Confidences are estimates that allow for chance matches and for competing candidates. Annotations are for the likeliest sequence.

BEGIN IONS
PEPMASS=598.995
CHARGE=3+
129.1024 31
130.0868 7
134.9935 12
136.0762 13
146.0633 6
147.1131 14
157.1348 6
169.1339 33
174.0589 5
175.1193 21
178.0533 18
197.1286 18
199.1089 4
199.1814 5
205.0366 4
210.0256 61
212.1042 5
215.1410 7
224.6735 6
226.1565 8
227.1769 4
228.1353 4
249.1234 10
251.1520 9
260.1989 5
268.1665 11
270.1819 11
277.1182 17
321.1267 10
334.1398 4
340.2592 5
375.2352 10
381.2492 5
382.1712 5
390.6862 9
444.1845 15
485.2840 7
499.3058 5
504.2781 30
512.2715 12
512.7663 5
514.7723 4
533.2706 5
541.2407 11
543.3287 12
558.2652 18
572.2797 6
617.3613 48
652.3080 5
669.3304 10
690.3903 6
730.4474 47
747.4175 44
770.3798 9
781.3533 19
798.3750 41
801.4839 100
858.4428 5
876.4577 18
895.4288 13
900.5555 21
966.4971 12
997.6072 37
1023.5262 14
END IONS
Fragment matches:
169.1339: internal PV-CO
175.1193: y1
197.1286: internal PV
199.1814: internal LI-CO
226.1565: internal PK
227.1769: internal LI
268.1665: internal PVA
375.2352: y3
381.2492: internal PVAL
390.6862: b6-H2O 2+
444.1845: b3
499.3058: y9 2+
504.2781: y4
533.2706: b9 2+
541.2407: b4
617.3613: y5
652.3080: b5-NH3
669.3304: b5
730.4474: y6
770.3798: a6
781.3533: b6-NH3
798.3750: b6
801.4839: y7
895.4288: b7
900.5555: y8
997.6072: y9
Peptide: (+43.01)-DREPKEPVALIETVR (0.85)
Chemical formula: C77H131N23O26 | Calculated monoisotopic mass: 1793.9636 Da | Cleavages seen: 11 of 14 | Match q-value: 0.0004 | From protein: 26S proteasome regulatory subunit RPN2 (RPN2, P32565) | Protein's organism: Saccharomyces cerevisiae | Observed mass: 1793.963 Da | Order taken from the database: D1-E3, T13-V14

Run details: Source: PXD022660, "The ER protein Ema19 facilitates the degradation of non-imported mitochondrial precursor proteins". Species listed for the study: Chlamydomonas reinhardtii and Saccharomyces cerevisiae. Sample conditions: material: cell lysate; medium: full medium with 2% glucose; extract: GFP-Trap co-immunoprecipitation, on-bead tryptic digest. The proteins were cleaved with trypsin. Acquisition instrument: Q Exactive HF. Multiply charged fragments may be listed at their singly charged m/z, since the data were charge-deconvoluted.